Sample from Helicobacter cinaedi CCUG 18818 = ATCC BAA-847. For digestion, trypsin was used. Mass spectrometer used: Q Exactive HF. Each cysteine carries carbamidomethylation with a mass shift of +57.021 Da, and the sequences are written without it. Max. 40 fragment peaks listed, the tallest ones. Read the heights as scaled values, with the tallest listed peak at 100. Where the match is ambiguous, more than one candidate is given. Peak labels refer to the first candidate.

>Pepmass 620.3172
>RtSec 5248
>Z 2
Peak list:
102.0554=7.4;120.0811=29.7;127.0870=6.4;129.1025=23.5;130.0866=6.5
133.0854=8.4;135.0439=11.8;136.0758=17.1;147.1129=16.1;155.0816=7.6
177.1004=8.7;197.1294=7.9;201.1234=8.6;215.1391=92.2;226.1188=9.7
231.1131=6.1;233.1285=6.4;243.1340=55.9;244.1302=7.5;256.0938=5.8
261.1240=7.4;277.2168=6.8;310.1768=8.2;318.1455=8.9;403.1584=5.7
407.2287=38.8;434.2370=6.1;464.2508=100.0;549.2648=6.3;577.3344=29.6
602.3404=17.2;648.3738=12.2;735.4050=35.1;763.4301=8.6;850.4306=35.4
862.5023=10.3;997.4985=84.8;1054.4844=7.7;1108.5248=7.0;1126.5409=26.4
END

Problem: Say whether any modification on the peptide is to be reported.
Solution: Yes. The peptide carries the following: deamidation on N4.

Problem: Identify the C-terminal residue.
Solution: Lysine (K).

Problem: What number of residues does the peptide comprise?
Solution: A total of 11 residues.

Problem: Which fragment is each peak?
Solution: y1 147.11, y2 310.18, y3 407.23, y4 464.25, y5 577.33, y6 648.37, y7 735.41, y8 850.43, y9 997.50, y10 1126.54, b2 243.13, y1-18 129.10, y1-17 130.09, y10-18 1108.52, a2 215.14, int(GP-28) 127.09, int(GP) 155.08, int(PY-28) 233.13, int(PY) 261.12, int(GPY) 318.15, E immonium 102.06, F immonium 120.08, Y immonium 136.08

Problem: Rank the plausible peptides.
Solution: IEFN[Deamidated]SAIGPYK (secure)

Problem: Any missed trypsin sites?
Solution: Zero.